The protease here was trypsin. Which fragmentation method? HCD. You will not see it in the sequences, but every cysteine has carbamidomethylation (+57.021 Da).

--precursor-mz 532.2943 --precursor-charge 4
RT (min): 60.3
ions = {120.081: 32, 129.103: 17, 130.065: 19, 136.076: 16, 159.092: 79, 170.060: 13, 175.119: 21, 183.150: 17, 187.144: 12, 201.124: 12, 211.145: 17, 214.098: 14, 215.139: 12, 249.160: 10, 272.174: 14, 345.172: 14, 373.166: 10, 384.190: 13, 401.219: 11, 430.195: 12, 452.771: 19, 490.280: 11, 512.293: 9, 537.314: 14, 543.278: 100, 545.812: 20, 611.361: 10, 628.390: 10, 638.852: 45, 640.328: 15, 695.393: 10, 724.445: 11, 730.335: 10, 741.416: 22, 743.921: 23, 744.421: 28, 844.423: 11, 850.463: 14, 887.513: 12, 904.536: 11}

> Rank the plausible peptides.
KEGDLPPLWWYIVTRPR
Posterior probability: 0.99
Also possible: none

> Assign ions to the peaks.
ion	m/z
y1	175.12
y2	272.17
y5	628.39
y7	904.54
y7++	452.77
y8++	545.81
y9++	638.85
y10++	695.39
y11++	743.92
b4	430.20
b5	543.28
b6	640.33
b8	850.46
y4-NH3	512.29
y5-NH3	611.36
y6-NH3	724.45
y7-NH3	887.51
int. LP-CO	183.15
int. VT	201.12
int. LP	211.15
int. WW-CO	345.17
int. WW	373.17
Y immonium	136.08
W immonium	159.09
y11++ iso1	744.42

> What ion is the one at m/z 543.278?
It is b5 at m/z 543.278: the first 5 residues (KEGDL), charge 1+.

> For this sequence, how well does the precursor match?
Theory gives m/z 532.2941; the error is then +0.4 ppm.

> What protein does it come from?
NADH dehydrogenase [ubiquinone] 1 beta subcomplex subunit 9 (NDUFB9, Q9Y6M9, Homo sapiens), residues 159 to 175.

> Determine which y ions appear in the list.
y1, y2, y5, y7, y8, y9, y10 and y11.